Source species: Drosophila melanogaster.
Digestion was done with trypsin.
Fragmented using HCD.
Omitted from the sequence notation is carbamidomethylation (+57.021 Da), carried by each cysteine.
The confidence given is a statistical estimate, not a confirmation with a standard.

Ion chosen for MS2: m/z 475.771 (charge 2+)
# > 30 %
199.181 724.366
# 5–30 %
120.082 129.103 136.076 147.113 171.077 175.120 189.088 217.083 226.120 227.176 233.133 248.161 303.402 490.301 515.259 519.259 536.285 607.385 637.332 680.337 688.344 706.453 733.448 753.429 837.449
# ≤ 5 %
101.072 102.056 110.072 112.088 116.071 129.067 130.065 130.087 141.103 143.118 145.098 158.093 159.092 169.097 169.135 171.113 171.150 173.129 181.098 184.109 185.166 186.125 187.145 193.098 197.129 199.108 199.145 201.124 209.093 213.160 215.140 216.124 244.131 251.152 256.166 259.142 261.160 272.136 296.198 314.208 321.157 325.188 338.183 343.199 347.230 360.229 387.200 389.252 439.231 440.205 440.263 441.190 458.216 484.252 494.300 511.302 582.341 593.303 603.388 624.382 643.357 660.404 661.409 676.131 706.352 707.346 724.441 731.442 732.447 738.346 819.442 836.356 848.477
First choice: IISTPTYR (0.99)
Calculated mass: 949.5233 Da
Explained intensity: 52%
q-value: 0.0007
Observed mass: 949.527 Da
Order not shown by the fragments: none
Ion assignments: 175.120 y1+ | 338.183 y2+ | 439.231 y3+ | 536.285 y4+ | 637.332 y5+ | 724.366 y6+ | 837.449 y7+ | 227.176 b2+ | 314.208 b3+ | 158.093 y1-NH3+ | 321.157 y2-NH3+ | 519.259 y4-NH3+ | 706.352 y6-H2O+ | 819.442 y7-H2O+ | 296.198 b3-H2O+ | 494.300 b5-H2O+ | 199.181 a2+ | 171.077 int(ST-H2O) | 171.113 int(TP-CO) | 173.129 int(IS-CO) | 181.098 int(TP-H2O) | 189.088 int(ST) | 199.108 int(TP) | 201.124 int(IS) | 112.088 imm. R-NH3 | 136.076 imm. Y